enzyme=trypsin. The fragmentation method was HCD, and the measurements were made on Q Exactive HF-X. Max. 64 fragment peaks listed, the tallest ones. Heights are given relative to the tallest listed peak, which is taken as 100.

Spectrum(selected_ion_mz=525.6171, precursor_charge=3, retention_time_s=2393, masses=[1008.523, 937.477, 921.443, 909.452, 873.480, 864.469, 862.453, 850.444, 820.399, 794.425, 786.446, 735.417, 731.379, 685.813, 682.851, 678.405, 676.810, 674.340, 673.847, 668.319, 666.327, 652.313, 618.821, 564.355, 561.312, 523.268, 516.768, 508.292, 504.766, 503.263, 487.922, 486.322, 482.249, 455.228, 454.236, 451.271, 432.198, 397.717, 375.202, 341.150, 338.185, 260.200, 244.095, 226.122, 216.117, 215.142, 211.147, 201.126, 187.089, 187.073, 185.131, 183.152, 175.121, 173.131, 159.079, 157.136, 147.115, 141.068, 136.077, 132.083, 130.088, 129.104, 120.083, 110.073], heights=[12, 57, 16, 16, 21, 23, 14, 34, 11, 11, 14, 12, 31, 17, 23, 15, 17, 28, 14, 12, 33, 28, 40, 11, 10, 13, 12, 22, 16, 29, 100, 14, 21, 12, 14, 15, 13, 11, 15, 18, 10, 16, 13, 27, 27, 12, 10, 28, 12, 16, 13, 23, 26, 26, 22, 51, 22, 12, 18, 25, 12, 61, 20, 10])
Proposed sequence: LPQDIVDKYQAER
Confidence: 0.99
Next best: -
Calculated monoisotopic mass: 1573.8100 Da
Mass error: +12.3 ppm
Cleavages seen: 11 of 12
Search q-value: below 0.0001
Protein: Acyl-ACP thioesterase (KII88_08785, A0AB35G1A9)
Location: 122-134
Species: Leuconostoc gelidum
Neutral mass: 1573.829 Da
Residues whose order the peaks leave open: A11-E12
Peaks accounted for:
y12^3	487.922
y10^2	618.821
y5	666.327
y12^2	731.379
y4	503.263
y11-NH3^2	674.340
y1	175.121
y11^2	682.851
a2	183.152
immonium Y	136.077
internal-PQD	341.150
y7	909.452
y8^2	504.766
y3	375.202
b4	454.236
y11-H2O^2	673.847
y8	1008.523
y7^2	455.228
y6	794.425
y6^2	397.717
b2	211.147
y9^2	561.312